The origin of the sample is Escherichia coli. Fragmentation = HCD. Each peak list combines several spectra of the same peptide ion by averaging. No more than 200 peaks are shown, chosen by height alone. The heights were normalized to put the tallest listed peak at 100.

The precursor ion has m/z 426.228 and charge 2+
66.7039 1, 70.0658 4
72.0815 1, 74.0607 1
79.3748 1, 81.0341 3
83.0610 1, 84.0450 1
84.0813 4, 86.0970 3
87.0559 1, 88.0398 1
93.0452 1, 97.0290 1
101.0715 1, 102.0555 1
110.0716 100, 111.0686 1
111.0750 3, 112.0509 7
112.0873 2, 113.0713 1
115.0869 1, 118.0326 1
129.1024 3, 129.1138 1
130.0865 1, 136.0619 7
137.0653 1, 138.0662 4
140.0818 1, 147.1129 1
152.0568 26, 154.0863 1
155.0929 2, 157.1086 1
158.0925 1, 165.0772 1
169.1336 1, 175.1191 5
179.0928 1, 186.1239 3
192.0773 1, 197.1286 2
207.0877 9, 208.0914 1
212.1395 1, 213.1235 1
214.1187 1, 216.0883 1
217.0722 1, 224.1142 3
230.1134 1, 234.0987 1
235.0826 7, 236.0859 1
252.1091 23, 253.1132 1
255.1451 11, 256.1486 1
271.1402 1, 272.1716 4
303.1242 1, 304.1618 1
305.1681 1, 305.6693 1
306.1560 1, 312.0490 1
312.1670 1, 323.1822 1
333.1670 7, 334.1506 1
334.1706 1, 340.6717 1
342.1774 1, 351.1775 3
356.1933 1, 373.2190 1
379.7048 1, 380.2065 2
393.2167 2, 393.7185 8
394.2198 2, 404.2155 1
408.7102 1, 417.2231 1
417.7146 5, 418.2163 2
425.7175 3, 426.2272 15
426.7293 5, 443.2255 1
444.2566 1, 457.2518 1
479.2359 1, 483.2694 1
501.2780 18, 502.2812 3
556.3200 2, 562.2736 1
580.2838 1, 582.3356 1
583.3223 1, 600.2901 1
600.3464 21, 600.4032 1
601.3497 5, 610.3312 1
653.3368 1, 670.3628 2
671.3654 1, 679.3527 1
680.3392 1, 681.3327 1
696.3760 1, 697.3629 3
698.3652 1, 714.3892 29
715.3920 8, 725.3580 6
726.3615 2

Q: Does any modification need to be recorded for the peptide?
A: No, there is none to report.

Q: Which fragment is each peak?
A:
ion	m/z
y1	175.1191
y2	272.1716
y3	373.2190
y4	444.2566
y5	501.2780
y6	600.3464
y7	714.3892
b2	252.1091
b3	351.1775
b5	479.2359
b6	580.2838
y1-H2O	157.1086
y1-NH3	158.0925
y2-NH3	255.1451
y3-NH3	356.1933
y4-NH3++	214.1187
y5-H2O	483.2694
y6-H2O	582.3356
y6-NH3	583.3223
y7-H2O	696.3760
y7-NH3	697.3629
b2-H2O	234.0987
b2-NH3	235.0826
b3-H2O	333.1670
b3-NH3	334.1506
b6-H2O	562.2736
a2	224.1142
a3	323.1822
precursor-H2O++	417.2231
precursor-NH3++	417.7146
precursor++	426.2272
int(GAT)	230.1134
int(NVG)	271.1402
int(NVGA)	342.1774
immonium P	70.0658
immonium V	72.0815
immonium T	74.0607
immonium N	87.0559
immonium H	110.0716
immonium R-NH3	112.0873
immonium R	129.1138
immonium H M+1	111.0750
b2-NH3 M+1	236.0859
b2 M+1	253.1132
y2-NH3 M+1	256.1486
b3-H2O M+1	334.1706
precursor-NH3++ M+1	418.2163
precursor++ M+1	426.7293
y5 M+1	502.2812
y6 M+1	601.3497
y7-NH3 M+1	698.3652
y7 M+1	715.3920

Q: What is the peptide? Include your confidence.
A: HNVGATPR [99%]

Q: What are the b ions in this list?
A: b2, b3, b5 and b6.